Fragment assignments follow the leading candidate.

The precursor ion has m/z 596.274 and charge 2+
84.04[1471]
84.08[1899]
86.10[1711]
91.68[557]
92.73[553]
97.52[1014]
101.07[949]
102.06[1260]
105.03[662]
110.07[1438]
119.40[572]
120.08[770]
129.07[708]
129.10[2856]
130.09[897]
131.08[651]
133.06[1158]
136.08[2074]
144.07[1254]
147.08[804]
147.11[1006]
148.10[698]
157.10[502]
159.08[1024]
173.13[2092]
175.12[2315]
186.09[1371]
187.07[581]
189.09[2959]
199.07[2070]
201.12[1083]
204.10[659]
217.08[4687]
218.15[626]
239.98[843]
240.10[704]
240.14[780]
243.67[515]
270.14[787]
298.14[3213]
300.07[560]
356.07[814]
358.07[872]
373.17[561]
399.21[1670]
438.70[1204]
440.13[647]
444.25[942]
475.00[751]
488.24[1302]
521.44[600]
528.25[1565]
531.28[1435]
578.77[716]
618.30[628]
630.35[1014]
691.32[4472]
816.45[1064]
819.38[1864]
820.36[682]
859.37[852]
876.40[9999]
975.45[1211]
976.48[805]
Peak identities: y1 +R 175.12, y3 +SH 399.21, y4 +E 528.25, y5 +Y 691.32, y6 +Q 819.38, y7 +G 876.40, y7^2+ 438.70, y8^2+ +V 488.24, b2 +DT 217.08, b4 +VG 373.17, y7-NH3 859.37, b2-H2O 199.07, b3-H2O 298.14, a2 189.09, VG-CO internal 129.10, VG internal 157.10, TV-CO internal 173.13, GQ internal 186.09, TV internal 201.12, immonium E-H2O 84.04, immonium Q 101.07, immonium E 102.06, immonium H 110.07, immonium Y 136.08
Best match: DTVGQYESHR
Chance of being right: 99%
Chemical formula: C49H74N16O19; Theoretical neutral mass: 1190.5316 Da; Backbone bonds with an ion: 7 of 9; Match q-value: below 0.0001; Observed mass: 1190.533 Da; Residues the ladder does not order: D1-T2, S8-H9

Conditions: The sample was taken from Arabidopsis thaliana. The sample: material: seedlings; time: 8 days growth, 6 h biotin labelling; medium: liquid medium; extract: streptavidin-purified biotinylated proteins, on-bead trypsin digest. The proteins had been digested by trypsin. MS/MS acquired on Q Exactive Plus.